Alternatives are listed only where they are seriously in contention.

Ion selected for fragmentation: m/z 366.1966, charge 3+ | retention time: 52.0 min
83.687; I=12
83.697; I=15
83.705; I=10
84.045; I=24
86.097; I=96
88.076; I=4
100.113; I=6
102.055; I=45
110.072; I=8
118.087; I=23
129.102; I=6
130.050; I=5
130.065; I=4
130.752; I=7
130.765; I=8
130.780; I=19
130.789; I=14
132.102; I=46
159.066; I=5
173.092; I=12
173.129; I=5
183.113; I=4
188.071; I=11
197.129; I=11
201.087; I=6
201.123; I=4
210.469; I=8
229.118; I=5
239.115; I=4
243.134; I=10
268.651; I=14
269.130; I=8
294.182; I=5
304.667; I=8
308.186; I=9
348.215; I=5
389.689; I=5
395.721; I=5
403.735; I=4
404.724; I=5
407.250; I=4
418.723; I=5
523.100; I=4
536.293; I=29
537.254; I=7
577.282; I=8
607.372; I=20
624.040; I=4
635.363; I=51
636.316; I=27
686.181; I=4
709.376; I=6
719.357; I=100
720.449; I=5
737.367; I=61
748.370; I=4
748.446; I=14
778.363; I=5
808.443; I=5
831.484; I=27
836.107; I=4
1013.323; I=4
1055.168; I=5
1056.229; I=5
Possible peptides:
#1 HRNEVTVEL	0.99
Modifications: none
Chemical formula: C46H77N15O16
Monoisotopic mass: 1095.5673 Da
Bond coverage: 5 of 8
Protein: Importin subunit alpha-4 (KPNA3, O00505)
Residues: 28-36
Organism: Homo sapiens
Neutral mass: 1095.568 Da
Order not fixed by the main ion series: H1-E4
Peak annotations: [(84.045, "immonium E-18"), (86.097, "immonium L/I"), (102.055, "immonium E"), (110.072, "immonium H"), (132.102, "y1"), (173.129, "internal VT-28"), (183.113, "internal VT-18"), (201.123, "internal VT"), (229.118, "internal EV"), (243.134, "y2-18"), (269.130, "b4^2"), (418.723, "b7^2"), (537.254, "b4"), (636.316, "b5"), (709.376, "a6"), (719.357, "b6-18"), (737.367, "b6")]

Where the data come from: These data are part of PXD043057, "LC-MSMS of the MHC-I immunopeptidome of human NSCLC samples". Sample organism: Homo sapiens. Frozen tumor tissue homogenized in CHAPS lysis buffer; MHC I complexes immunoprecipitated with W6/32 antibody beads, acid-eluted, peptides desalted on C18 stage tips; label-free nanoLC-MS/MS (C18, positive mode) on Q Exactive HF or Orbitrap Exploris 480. Conditions of this sample: material: lung tumor tissue; clinical group: non-small cell lung carcinoma; extract: MHC class I immunoprecipitation (W6/32), eluted peptides. These peptides were analyzed without prior protease digestion.